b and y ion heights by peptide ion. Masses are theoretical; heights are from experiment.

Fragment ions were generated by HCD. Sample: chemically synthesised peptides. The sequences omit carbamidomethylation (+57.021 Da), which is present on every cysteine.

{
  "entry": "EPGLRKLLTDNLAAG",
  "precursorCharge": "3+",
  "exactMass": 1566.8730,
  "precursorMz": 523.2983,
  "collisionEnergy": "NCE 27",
  "peaks": [[147.076,999,"y2"],[218.114,62,"y3"],[227.103,14,"b2"],[284.124,5,"b3"],[397.208,7,"b4"],[504.814,9,"b9++"],[562.327,21,"b10++"],[619.349,543,"b11++"],[671.396,27,"y13++"],[675.891,649,"b12++"],[711.409,602,"b13++"],[746.928,67,"b14++"],[794.488,11,"b7"],[907.572,19,"b8"],[1008.620,18,"b9"]]
}

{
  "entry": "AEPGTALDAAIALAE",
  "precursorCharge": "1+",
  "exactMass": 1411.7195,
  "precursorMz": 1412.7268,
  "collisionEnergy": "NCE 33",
  "peaks": [[148.060,21,"y1"],[201.087,76,"b2"],[219.098,41,"y2"],[298.140,43,"b3"],[332.182,25,"y3"],[355.161,25,"b4"],[456.209,99,"b5"],[527.246,242,"b6"],[640.330,289,"b7"],[755.357,240,"b8"],[826.394,651,"b9"],[897.431,999,"b10"],[1010.515,351,"b11"],[1081.552,237,"b12"],[1194.636,35,"b13"],[1212.647,39,"y13"]]
}

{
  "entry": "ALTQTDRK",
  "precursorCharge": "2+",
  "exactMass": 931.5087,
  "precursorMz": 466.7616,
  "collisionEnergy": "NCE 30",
  "peaks": [[147.113,143,"y1"],[185.128,447,"b2"],[286.176,57,"b3"],[303.214,235,"y2"],[324.177,46,"y5++"],[374.701,663,"y6++"],[418.241,111,"y3"],[431.243,171,"y7++"],[519.289,372,"y4"],[630.309,47,"b6"],[647.347,377,"y5"],[748.395,999,"y6"]]
}

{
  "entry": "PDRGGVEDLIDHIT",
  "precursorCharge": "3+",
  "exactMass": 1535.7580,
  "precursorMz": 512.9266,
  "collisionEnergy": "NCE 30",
  "peaks": [[120.066,65,"y1"],[213.087,15,"b2"],[233.150,70,"y2"],[242.119,41,"b5++"],[291.653,153,"b6++"],[299.663,49,"y5++"],[356.175,331,"b7++"],[369.188,31,"b3"],[370.208,137,"y3"],[413.688,999,"b8++"],[426.210,100,"b4"],[470.230,154,"b9++"],[483.231,181,"b5"],[485.235,363,"y4"],[526.772,21,"b10++"],[582.299,367,"b6"],[584.286,251,"b11++"],[584.796,136,"y11++"],[598.320,427,"y5"],[652.815,263,"b12++"],[662.846,8,"y12++"],[709.357,12,"b13++"],[711.342,158,"b7"],[720.360,52,"y13++"],[826.369,587,"b8"],[939.453,155,"b9"],[955.473,42,"y8"],[1052.537,25,"b10"],[1167.564,123,"b11"],[1168.584,67,"y11"]]
}

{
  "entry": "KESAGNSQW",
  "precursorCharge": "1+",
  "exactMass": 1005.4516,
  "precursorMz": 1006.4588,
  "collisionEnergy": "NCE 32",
  "peaks": [[416.214,252,"b4"],[420.188,196,"y3"],[473.235,213,"b5"],[587.278,388,"b6"],[674.310,466,"b7"],[749.321,245,"y7"],[802.369,999,"b8"]]
}

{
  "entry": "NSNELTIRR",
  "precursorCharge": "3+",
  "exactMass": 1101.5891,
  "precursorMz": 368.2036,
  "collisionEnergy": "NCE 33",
  "peaks": [[175.119,999,"y1"],[202.082,56,"b2"],[222.656,36,"y3++"],[273.180,215,"y4++"],[329.722,125,"y5++"],[394.243,133,"y6++"],[451.264,103,"y7++"],[494.780,130,"y8++"],[545.352,25,"y4"]]
}

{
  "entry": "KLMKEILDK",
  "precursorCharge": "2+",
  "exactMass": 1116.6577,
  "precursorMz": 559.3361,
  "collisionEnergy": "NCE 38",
  "peaks": [[147.113,999,"y1"],[242.186,137,"b2"],[262.140,442,"y2"],[373.226,97,"y6++"],[373.227,97,"b3"],[375.224,210,"y3"],[488.308,175,"y4"],[501.322,98,"b4"],[617.350,213,"y5"],[630.364,101,"b5"],[743.448,114,"b6"],[745.445,217,"y6"],[856.532,50,"b7"],[876.486,397,"y7"],[971.559,67,"b8"],[989.570,202,"y8"]]
}

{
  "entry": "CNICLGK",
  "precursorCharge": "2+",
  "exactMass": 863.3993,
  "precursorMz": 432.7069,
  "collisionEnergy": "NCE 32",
  "peaks": [[147.113,999,"y1"],[204.134,675,"y2"],[275.081,360,"b2"],[317.218,381,"y3"],[388.165,247,"b3"],[477.249,592,"y4"],[590.333,394,"y5"],[704.376,189,"y6"]]
}

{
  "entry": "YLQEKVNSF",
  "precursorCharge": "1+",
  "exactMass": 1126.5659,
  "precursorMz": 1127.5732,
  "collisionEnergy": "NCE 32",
  "peaks": [[405.213,389,"b3"],[534.256,375,"b4"],[594.325,248,"y5"],[662.351,192,"b5"],[723.367,185,"y6"],[761.419,999,"b6"],[875.462,228,"b7"],[962.494,132,"b8"]]
}

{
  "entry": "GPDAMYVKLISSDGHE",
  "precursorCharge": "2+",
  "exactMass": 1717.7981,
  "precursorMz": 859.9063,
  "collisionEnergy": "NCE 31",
  "peaks": [[148.060,399,"y1"],[155.081,244,"b2"],[270.108,924,"b3"],[285.119,629,"y2"],[341.146,655,"b4"],[342.141,457,"y3"],[457.168,182,"y4"],[472.186,321,"b5"],[544.200,315,"y5"],[624.317,126,"y11++"],[631.232,999,"y6"],[635.249,169,"b6"],[734.318,150,"b7"],[744.316,406,"y7"],[857.400,398,"y8"]]
}

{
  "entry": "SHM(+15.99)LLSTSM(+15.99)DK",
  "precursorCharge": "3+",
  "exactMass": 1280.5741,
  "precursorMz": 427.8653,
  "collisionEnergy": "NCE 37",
  "peaks": [[147.113,205,"y1"],[186.570,36,"b3++"],[225.098,656,"b2"],[262.140,209,"y2"],[372.134,999,"b3"],[409.175,110,"y3"],[485.218,452,"b4"],[496.207,228,"y4"],[597.255,91,"y5"],[598.302,16,"b5"],[684.287,174,"y6"]]
}